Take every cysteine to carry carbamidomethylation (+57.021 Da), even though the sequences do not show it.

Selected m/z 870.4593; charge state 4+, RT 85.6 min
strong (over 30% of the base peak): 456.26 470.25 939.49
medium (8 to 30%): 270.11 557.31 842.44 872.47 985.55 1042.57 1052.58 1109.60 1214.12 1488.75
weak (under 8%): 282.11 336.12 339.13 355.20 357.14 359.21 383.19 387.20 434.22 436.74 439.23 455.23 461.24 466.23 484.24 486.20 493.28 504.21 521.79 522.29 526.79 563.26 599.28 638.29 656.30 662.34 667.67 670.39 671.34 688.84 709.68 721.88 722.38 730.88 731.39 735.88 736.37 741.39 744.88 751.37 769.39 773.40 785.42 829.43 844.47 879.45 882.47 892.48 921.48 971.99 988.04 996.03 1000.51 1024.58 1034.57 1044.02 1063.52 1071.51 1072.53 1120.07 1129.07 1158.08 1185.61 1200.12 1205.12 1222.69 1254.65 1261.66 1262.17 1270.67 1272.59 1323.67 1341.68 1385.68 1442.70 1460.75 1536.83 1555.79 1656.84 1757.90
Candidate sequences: no peptide assigned

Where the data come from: Digestion was done with trypsin. Data were collected with HCD fragmentation on Q Exactive.